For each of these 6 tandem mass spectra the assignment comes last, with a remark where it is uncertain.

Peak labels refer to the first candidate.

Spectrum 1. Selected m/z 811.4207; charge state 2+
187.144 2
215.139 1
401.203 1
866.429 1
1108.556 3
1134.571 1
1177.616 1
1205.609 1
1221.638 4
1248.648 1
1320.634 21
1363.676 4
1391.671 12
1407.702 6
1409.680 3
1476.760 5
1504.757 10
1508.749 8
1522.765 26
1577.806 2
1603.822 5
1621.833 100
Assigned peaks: y11 1108.556; y12 1221.638; y14 1407.702; y15 1508.749; b2 215.139; b4 401.203; b11 1134.571; b12 1205.609; b13 1320.634; b14 1391.671; b15 1504.757; a2 187.144; a12 1177.616; a14 1363.676; a15 1476.760; prec 1621.833
First choice: ITGEILEIVAGADALV with a calcium ion in place of two protons (+37.947 Da); the site is not settled, fairly high, 90%
Precursor neutral mass: 1620.827 Da

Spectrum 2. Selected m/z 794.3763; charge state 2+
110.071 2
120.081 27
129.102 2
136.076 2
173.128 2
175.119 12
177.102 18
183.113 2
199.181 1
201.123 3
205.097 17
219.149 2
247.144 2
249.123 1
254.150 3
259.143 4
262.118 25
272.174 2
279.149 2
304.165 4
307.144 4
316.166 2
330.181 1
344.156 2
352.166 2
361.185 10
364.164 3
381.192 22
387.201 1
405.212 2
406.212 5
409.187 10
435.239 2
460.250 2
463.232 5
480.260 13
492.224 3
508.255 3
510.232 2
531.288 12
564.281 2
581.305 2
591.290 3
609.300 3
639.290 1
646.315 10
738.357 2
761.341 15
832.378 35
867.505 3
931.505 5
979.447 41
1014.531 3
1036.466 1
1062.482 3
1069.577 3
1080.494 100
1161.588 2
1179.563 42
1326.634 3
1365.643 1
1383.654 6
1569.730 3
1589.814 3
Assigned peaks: -
First choice: no confident match
Precursor neutral mass: 1586.738 Da

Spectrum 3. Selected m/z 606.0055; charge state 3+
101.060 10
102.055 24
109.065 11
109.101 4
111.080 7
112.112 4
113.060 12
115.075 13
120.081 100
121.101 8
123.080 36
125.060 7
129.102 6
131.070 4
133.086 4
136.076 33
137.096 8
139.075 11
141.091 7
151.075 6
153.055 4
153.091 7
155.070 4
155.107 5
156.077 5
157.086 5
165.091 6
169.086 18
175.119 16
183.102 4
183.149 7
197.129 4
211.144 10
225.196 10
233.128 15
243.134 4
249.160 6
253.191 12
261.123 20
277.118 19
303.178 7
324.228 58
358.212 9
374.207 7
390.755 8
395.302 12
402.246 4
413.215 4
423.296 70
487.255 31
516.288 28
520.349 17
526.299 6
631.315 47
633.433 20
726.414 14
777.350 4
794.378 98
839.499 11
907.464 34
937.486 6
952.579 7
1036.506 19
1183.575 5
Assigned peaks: y1 175.119; y2 303.178; y3 402.246; y4 516.288; y5 631.315; y6 794.378; y7 907.464; y8 1036.506; y9 1183.575; b2 253.191; b3 324.228; b4 423.296; b5 520.349; b6 633.433; y6-NH3 777.350; a1 112.112; a2 225.196; a4 395.302; int PL-CO 183.149; int VP 197.129; int PL 211.144; int EL 243.134; int FE 277.118; int PLF 358.212; int PLFE 487.255; immonium E 102.055; immonium F 120.081; immonium Y 136.076
First choice: [+26.0157]-LLAVPLFELYDNVQR, fairly high, 90%
Precursor mass error: +0.9 ppm
Precursor neutral mass: 1814.995 Da
Stretches of unproven order: L1-L2

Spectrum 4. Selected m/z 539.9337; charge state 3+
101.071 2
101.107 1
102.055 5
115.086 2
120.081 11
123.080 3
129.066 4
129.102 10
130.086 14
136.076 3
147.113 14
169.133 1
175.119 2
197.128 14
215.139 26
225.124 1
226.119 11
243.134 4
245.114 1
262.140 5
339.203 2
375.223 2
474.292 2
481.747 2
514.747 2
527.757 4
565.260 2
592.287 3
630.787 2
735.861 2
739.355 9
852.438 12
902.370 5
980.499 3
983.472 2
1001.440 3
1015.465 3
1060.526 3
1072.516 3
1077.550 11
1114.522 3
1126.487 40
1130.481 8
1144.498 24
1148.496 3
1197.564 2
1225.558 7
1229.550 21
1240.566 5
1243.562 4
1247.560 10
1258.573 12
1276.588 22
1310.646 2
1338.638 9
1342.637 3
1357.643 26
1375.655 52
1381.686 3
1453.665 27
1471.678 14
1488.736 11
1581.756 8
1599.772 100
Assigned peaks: y1 147.113; y2 262.140; y3 375.223; y4 474.292; y10^2 565.260; y11 1276.588; y12 1375.655; y13 1488.736; b2 243.134; b10 1144.498; b11 1243.562; b13 1471.678; y1-H2O 129.102; y1-NH3 130.086; y2-NH3 245.114; y11-H2O 1258.573; y12-H2O 1357.643; y13-H2O^2 735.861; b2-H2O 225.124; b10-H2O 1126.487; b11-H2O 1225.558; b12-H2O 1338.638; b13-H2O 1453.665; a1 102.055; a2 215.139; immonium K 101.107; immonium F 120.081
First choice: EIVFNFAAVDVLDK and a calcium ion in place of two protons (+37.947 Da), position not fixed by the fragments, fairly high, 90%
Precursor neutral mass: 1616.779 Da

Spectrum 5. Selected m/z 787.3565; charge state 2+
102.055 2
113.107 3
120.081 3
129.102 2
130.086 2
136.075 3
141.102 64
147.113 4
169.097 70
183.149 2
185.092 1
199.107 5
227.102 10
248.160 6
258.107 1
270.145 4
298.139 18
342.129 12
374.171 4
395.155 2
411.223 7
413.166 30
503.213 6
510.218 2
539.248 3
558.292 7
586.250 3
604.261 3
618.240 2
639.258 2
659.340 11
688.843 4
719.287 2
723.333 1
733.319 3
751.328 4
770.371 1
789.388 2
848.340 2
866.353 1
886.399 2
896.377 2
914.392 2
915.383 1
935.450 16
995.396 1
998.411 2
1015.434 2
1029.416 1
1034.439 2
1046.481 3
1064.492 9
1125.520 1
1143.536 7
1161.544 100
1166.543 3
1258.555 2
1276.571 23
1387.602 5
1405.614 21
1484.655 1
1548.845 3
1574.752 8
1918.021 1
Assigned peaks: y1 147.113; y2 248.160; y3 411.223; y4 558.292; y5 659.340; y7 935.450; y8 1064.492; y9 1161.544; y10 1276.571; y11 1405.614; b2 169.097; b3 298.139; b4 413.166; b5 510.218; b6 639.258; y1-H2O 129.102; y1-NH3 130.086; y6-H2O 770.371; y8-H2O 1046.481; y9-H2O 1143.536; y10-H2O 1258.555; y11-H2O 1387.602; b4-H2O 395.155; b9-H2O 998.411; a2 141.102; a3 270.145; int PE-CO 199.107; int PE 227.102; int EDP 342.129; int PEF 374.171; int PEFE 503.213; int PEFET 604.261; int PEFETF 751.328; immonium E 102.055; immonium F 120.081; immonium Y 136.075
First choice: [+26.0157]-AAEDPEFETFYTK, medium, 80%
Precursor neutral mass: 1572.698 Da

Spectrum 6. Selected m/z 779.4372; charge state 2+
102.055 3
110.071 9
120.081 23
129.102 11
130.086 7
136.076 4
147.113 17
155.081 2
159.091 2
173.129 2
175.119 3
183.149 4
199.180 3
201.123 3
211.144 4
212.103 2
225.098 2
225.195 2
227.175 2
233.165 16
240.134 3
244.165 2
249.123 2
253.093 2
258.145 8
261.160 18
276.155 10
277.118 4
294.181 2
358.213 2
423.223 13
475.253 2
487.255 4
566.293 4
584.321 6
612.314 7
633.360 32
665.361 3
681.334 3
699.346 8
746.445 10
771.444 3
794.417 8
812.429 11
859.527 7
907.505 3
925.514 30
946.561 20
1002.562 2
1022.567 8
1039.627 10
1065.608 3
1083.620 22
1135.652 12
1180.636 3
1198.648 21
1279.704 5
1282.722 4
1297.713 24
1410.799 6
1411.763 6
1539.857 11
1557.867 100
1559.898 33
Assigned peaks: -
First choice: unknown
Precursor neutral mass: 1556.860 Da

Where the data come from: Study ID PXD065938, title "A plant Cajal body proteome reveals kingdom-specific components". The biological material was derived from Nicotiana benthamiana. Proteolysis was carried out with trypsin. The peak lists were processed by MaxQuant, which moves fragments of known charge to their 1+ m/z.